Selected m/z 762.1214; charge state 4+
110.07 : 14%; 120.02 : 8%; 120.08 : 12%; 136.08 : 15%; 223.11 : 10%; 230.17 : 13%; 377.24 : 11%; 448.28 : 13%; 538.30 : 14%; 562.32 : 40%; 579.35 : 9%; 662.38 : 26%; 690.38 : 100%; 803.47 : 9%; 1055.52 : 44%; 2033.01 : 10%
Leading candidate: (tmt)-FANQILSYGSELDADHPGFTDTVYR, 90%
Molecular formula: C134[13C]4H202N33[15N]O44; Monoisotopic mass: 3044.4719 Da; Precursor mass error: -5.0 ppm; Intensity explained: 89%; Protein: Phenylalanine-4-hydroxylase (pah, Q6PHI7); Residues: 129-153; Species: Danio rerio; Stretches of unproven order: L6-H16, P17-D21, T22-R25
Annotation:
110.07 : 14% "immonium H"; 120.02 : 8% "?"; 120.08 : 12% "immonium F"; 136.08 : 15% "immonium Y"; 223.11 : 10% "?"; 230.17 : 13% "tag ion"; 377.24 : 11% "b1"; 448.28 : 13% "b2"; 538.30 : 14% "y4"; 562.32 : 40% "b3"; 579.35 : 9% "?"; 662.38 : 26% "a4"; 690.38 : 100% "b4"; 803.47 : 9% "b5"; 1055.52 : 44% "y9"; 2033.01 : 10% "?"

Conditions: The material is from Danio rerio. Sample conditions: material: liver; time: 21 days exposure. Digestion was done with trypsin. The instrument in this experiment was Q Exactive.